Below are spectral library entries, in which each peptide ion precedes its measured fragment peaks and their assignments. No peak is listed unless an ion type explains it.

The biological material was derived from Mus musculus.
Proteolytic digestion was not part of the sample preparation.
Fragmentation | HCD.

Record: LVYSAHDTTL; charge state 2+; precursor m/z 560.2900
110.072 10 imm(H)
132.102 16 y1+
136.076 24 imm(Y)
185.165 100 a2+
213.160 34 b2+
215.139 5 y2-H2O+
233.150 7 y2+
324.130 4 internal AHD
411.162 4 internal SAHD
459.199 8 internal YSAH
586.283 9 y5+
657.320 5 y6+
744.352 9 y7+
889.404 7 y8-H2O+
907.415 38 y8+
1006.484 5 y9+
Certainty: secure, 99%

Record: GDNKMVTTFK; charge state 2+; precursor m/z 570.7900
120.081 43 imm(F)
129.103 100 y1-H2O+
130.087 29 y1-NH3+
145.061 20 a2+
147.113 46 y1+
173.056 10 b2+
201.124 8 internal VT
243.146 14 internal NK
276.171 7 y2-H2O+
294.182 34 y2+
395.230 18 y3+
398.168 6 b4-NH3+
427.745 7 y7++
476.253 9 y8-NH3++
484.766 38 y8++
496.278 27 y4+
528.225 8 b5-H2O+
529.209 7 b5-NH3+
546.235 11 b5+
561.785 8 precursor-H2O++
562.277 12 precursor-NH3++
595.346 35 y5+
645.304 8 b6+
726.387 60 y6+
854.482 11 y7+
Certainty: secure, 99%